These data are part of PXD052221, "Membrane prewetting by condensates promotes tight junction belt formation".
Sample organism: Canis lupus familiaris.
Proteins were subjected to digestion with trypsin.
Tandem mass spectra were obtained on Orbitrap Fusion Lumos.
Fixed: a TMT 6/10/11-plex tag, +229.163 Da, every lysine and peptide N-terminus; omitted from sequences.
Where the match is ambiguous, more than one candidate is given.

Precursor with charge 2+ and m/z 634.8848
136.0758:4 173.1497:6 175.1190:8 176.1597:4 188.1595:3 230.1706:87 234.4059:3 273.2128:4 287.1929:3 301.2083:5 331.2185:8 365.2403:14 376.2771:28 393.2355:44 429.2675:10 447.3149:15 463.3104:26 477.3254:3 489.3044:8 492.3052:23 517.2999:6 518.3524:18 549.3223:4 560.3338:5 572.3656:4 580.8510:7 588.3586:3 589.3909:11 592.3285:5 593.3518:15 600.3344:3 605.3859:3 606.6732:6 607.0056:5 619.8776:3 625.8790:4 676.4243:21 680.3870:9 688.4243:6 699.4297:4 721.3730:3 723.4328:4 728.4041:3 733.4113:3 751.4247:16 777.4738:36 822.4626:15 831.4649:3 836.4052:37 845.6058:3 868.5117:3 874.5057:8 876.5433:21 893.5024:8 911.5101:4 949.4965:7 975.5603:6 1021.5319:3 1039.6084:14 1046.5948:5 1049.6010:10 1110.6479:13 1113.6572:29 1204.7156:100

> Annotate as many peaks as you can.
376.2771 -> y1 +K, 447.3149 -> y2 +A, 518.3524 -> y3 +A, 589.3909 -> y4 +A, 676.4243 -> y5 +S, 777.4738 -> y6 +T, 876.5433 -> y7 +V, 393.2355 -> b1 +Y, 492.3052 -> b2 +V, 593.3518 -> b3 +T, 680.3870 -> b4 +S, 751.4247 -> b5 +A, 822.4626 -> b6 +A, 893.5024 -> b7 +A, 572.3656 -> y4-NH3, 733.4113 -> b5-H2O, 365.2403 -> a1, 723.4328 -> a5, 625.8790 -> prec-H2O++, 136.0758 -> Y immonium, 230.1706 -> whole tag

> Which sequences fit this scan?
YVTSAAAK, probability 99%